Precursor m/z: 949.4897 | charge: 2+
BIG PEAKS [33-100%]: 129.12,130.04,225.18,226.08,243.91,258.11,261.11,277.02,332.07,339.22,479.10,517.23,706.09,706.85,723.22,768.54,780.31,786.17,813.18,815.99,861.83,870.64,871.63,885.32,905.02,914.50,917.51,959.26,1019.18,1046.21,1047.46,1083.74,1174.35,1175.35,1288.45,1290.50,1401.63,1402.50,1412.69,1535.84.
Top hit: SAPQILNQSSLNQNAANK
Match confidence: 99%
Chemical formula: C78H132N26O29; Error: -0.3 ppm; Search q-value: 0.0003; Taxon: Xenopus laevis; Neutral mass: 1896.965 Da; Order taken from the database: S1-A2, P3-I5, Q8-S9, S10-Q13, N14-A15, N17-K18
Explained peaks:
  129.12 y1-H2O+
  261.11 y2+
  332.07 y3+
  479.10 b5-H2O+
  517.23 y5+
  870.64 y16++
  959.26 y9+
  1174.35 y11+
  1288.45 y12+
  1401.63 y13+
  1402.50 y13+ isotope

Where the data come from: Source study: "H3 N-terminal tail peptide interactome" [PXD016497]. The sample was sourced from Xenopus laevis. Experimental condition: material: egg extract; extract: biotinylated H3.3 N-terminal tail peptide pull-down, streptavidin beads. The protease used was trypsin. Instrument: Orbitrap Fusion, HCD. Fragments were measured at unit resolution, so match them within 0.5 m/z.